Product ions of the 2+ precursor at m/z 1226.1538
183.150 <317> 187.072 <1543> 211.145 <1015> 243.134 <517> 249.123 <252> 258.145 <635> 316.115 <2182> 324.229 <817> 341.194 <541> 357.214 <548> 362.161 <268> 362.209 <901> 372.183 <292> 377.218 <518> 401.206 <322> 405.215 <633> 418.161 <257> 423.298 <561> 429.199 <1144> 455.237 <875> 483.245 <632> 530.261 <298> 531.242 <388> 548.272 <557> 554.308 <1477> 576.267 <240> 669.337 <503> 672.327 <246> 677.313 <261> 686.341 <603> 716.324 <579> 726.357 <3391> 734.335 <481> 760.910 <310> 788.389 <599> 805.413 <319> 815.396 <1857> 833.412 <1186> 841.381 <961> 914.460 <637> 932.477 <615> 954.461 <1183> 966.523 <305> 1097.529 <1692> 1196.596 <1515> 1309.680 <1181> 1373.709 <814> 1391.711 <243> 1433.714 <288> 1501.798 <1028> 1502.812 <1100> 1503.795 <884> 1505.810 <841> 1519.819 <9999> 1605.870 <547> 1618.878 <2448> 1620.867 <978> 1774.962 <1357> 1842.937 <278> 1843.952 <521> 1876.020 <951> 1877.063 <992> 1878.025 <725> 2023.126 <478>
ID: GEELFTGVVPILVE(me)LDGDVNGHK
Confidence in the match: 90%
Modifications: methylation on E14 | Theoretical neutral mass: 2450.2693 Da | Bonds covered: 18 of 22 | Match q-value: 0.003 | Organism: Aequorea victoria | Neutral mass: 2450.293 Da | Order not fixed by the main ion series: G1-E2, P10-I11, G21-K23
Peak annotations: 183.15 -> internal-PI-CO, 187.07 -> b(2), 211.15 -> internal-PI, 243.13 -> internal-EL, 249.12 -> internal-FT, 258.15 -> internal-TGV, 316.12 -> b(3), 324.23 -> internal-PIL, 341.19 -> y(3), 357.21 -> internal-TGVV, 362.21 -> internal-LFT, 401.21 -> a(4), 405.22 -> internal-FTGV, 423.30 -> internal-VPIL, 429.20 -> b(4), 455.24 -> y(4), 548.27 -> a(5), 554.31 -> y(5), 576.27 -> b(5), 669.34 -> y(6), 677.31 -> b(6), 716.32 -> b(7)-H2O, 726.36 -> y(7), 734.34 -> b(7), 805.41 -> a(8), 815.40 -> b(8)-H2O, 833.41 -> b(8), 841.38 -> y(8), 914.46 -> b(9)-H2O, 932.48 -> b(9), 954.46 -> y(9), 1097.53 -> y(10), 1196.60 -> y(11), 1309.68 -> y(12), 1501.80 -> y(14)-H2O, 1502.81 -> y(14)-H2O 13C, 1519.82 -> y(14), 1618.88 -> y(15), 1774.96 -> y(17), 1876.02 -> y(18)

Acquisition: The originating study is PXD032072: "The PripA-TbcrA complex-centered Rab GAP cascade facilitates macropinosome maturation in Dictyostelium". The sample derives from Dictyostelium discoideum. Proteins were digested with trypsin. Acquisition: HCD on Q Exactive.